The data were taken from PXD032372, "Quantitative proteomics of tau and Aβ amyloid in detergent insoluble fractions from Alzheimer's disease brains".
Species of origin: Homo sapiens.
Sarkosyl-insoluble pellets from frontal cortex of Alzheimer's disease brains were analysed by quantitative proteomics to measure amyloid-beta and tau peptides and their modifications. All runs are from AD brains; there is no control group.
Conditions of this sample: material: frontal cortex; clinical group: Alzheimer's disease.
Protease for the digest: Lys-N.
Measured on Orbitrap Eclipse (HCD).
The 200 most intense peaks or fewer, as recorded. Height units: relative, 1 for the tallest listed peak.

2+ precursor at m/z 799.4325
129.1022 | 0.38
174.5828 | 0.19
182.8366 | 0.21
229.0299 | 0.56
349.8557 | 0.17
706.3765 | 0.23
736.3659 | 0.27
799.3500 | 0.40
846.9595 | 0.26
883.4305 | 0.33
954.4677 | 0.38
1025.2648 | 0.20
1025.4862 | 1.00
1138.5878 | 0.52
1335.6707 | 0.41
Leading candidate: (+42.01)-AALTAEHFAALQSLL (90%)
Modifications: acetylation on the N-terminus
Error: -0.4 ppm
From protein: COMM domain-containing protein 9 (COMMD9, Q9P000)
Residues: 2-16
Species: Homo sapiens
Order taken from the database: A1-H7, A10-L11, Q12-L15
Fragment matches: 736.3659 is b7 | 883.4305 is b8 | 954.4677 is b9 | 1138.5878 is b11 | 1335.6707 is b13-H2O